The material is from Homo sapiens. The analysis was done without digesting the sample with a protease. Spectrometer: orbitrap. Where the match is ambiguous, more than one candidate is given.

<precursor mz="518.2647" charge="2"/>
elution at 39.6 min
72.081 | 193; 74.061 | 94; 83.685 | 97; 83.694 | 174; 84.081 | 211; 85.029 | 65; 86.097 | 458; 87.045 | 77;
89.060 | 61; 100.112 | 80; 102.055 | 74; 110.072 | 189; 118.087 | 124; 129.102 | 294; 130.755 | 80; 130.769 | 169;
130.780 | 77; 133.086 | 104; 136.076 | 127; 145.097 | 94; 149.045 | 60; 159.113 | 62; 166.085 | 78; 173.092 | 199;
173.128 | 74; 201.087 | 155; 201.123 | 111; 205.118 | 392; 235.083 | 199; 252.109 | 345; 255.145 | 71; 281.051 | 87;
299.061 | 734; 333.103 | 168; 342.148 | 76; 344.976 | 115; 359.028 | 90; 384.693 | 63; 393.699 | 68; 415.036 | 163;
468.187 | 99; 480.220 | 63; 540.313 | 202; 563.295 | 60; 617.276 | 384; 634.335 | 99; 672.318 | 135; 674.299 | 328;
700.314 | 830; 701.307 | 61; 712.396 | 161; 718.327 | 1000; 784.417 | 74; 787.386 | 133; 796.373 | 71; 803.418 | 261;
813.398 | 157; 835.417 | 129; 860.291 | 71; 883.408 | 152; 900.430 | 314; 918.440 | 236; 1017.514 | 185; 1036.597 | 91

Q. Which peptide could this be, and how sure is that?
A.
#1 NHVEHTLSV [firm]

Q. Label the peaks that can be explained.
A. [(118.087, "y1"), (205.118, "y2"), (784.417, "y7"), (252.109, "b2"), (480.220, "b4"), (617.276, "b5"), (718.327, "b6"), (918.440, "b8"), (235.083, "b2-NH3"), (700.314, "b6-H2O"), (813.398, "b7-H2O"), (900.430, "b8-H2O"), (173.128, "internal LS-CO"), (201.123, "internal LS"), (72.081, "imm. V"), (74.061, "imm. T"), (86.097, "imm. L/I"), (102.055, "imm. E"), (110.072, "imm. H")]

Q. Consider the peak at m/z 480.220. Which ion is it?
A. The m/z 480.220 peak is b4, meaning the first 4 residues (NHVE), charge 1+.